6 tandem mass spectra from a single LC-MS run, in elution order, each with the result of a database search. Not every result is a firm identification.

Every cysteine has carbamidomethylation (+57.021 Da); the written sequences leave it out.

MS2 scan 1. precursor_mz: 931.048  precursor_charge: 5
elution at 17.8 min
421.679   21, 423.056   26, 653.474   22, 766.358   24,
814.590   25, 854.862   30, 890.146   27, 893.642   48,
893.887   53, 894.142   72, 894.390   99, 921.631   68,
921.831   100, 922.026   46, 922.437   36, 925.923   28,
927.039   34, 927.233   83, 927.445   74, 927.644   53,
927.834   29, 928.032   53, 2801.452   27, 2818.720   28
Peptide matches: unidentified

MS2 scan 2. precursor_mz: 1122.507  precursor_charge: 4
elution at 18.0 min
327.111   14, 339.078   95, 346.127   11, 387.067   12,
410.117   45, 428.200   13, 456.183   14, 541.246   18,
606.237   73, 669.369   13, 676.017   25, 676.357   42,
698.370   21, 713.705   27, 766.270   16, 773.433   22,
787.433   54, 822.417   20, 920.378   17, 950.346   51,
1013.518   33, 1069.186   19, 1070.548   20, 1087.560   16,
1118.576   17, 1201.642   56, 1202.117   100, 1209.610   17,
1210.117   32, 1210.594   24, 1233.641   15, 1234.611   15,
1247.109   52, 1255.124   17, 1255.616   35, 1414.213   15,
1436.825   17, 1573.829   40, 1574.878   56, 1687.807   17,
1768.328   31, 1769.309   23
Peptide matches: unassigned

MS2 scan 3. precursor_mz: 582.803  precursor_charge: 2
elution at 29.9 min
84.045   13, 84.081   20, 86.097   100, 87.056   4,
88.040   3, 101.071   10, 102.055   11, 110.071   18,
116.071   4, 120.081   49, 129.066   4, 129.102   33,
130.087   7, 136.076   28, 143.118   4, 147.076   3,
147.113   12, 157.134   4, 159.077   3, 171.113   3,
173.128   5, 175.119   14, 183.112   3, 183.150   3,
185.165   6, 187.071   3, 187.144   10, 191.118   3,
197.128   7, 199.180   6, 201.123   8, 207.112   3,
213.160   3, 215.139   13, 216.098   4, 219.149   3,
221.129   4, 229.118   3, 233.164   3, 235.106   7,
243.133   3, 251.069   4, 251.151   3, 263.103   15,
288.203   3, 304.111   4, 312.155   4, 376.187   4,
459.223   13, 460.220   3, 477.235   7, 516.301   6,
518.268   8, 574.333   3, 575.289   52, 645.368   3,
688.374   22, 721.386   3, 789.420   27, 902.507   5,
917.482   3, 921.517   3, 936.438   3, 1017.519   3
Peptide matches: no reliable match

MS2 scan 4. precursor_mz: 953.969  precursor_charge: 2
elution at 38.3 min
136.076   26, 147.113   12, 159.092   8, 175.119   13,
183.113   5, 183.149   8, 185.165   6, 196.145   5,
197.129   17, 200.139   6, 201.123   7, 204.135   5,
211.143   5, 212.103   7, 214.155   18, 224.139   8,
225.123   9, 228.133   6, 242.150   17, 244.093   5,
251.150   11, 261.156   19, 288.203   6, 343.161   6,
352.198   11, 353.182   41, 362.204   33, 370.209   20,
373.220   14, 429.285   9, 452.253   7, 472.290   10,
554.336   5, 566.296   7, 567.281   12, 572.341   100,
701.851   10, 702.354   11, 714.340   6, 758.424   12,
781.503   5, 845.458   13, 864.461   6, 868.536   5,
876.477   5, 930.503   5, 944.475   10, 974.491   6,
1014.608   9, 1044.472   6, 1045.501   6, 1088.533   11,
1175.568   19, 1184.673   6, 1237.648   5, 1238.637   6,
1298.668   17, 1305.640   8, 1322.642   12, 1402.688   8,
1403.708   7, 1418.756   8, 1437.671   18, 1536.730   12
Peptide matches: unassigned
Part of the spectrum fits: QLQVDFSNESWPITGGK, 2+, precursor 953.47. Ions: y1 147.113, y2 204.135, b2 242.150, y3 261.156, y4 362.204, b3 370.209, y6 572.341, y7 758.424, y9 974.491, y10 1088.533, y11 1175.568, y12 1322.642, y13 1437.671, y14 1536.730

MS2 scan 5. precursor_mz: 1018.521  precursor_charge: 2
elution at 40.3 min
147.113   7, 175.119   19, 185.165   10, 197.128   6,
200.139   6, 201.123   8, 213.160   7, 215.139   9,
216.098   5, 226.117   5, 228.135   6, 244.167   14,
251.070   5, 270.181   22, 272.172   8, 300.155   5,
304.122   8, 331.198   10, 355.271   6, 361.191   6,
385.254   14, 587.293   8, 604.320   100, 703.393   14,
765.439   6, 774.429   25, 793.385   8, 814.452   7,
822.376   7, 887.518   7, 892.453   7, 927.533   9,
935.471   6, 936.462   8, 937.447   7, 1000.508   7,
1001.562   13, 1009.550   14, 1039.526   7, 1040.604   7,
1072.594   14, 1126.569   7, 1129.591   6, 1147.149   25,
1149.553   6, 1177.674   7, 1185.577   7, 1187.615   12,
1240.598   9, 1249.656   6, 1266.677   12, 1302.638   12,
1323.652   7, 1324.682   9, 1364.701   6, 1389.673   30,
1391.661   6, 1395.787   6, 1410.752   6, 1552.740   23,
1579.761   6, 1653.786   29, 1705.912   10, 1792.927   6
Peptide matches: unidentified

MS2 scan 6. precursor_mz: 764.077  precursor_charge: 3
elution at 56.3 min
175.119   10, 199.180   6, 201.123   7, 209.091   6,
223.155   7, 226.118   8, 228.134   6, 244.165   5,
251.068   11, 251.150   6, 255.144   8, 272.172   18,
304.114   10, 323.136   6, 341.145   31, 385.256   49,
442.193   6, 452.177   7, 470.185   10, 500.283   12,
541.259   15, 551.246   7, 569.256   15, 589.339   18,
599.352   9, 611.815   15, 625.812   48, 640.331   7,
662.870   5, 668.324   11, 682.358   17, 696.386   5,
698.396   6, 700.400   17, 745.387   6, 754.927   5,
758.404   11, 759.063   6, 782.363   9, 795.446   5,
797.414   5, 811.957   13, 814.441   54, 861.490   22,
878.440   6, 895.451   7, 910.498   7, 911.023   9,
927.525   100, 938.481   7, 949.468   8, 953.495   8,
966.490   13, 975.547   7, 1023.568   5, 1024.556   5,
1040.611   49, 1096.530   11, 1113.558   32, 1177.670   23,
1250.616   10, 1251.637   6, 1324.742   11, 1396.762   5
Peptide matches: not identified

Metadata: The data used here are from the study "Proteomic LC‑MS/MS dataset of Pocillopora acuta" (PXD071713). Material from Pocillopora acuta was analysed. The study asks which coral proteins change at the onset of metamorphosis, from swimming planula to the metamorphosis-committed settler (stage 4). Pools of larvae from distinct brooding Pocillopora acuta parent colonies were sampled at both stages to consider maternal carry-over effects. Recorded for this sample: material: whole larvae (pool of 10); time: stage 4 settler. Digest: trypsin. Measured on Q Exactive HF (HCD).